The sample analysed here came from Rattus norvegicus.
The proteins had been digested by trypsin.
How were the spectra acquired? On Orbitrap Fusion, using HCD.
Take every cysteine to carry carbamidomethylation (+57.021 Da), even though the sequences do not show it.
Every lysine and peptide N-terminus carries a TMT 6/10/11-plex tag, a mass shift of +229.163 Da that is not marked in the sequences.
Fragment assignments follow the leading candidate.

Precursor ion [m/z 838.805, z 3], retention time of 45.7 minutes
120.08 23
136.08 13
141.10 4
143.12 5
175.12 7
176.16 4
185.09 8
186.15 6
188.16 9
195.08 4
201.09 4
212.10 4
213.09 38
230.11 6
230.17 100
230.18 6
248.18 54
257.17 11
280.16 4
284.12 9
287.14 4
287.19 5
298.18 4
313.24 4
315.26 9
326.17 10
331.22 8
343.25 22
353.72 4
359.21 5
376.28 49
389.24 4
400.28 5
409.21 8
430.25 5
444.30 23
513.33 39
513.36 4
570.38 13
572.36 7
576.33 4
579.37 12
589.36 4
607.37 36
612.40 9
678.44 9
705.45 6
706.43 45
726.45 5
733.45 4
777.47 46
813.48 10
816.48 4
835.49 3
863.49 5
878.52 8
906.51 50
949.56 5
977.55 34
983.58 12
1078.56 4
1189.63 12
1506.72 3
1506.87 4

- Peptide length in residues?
  Number of residues: 19.

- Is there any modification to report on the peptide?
  Modifications to report: none.

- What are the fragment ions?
  y1 376.28
y2 513.33
y2^2 257.17
y3 612.40
y4 726.45
y5 813.48
y7 983.58
b1 343.25
b2 444.30
b3 607.37
b4 706.43
b5 777.47
b6 906.51
b7 977.55
b9 1189.63
b3-H2O 589.36
a1 315.26
a3 579.37
a4 678.44
a6 878.52
a7 949.56
PD-CO internal 185.09
AE internal 201.09
TQ-H2O internal 212.10
PD internal 213.09
TQ internal 230.11
APD internal 284.12
TQG internal 287.14
PDL internal 326.17
immonium Y 136.08
tag ion 230.17

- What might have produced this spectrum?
  LTYVAEAPDLTQGLSNVHK
Conf.: 99%

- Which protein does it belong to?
  Nitric oxide synthase 1 (Nos1, P29476), residues 971 to 989; number of other genes with the same peptide: 1.

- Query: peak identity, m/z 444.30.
  The peak at m/z 444.30 belongs to b2, i.e. the first 2 residues (LT), charge 1+.

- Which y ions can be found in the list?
  y1, y2, y3, y4, y5 and y7.

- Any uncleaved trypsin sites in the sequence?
  Missed cleavages: none.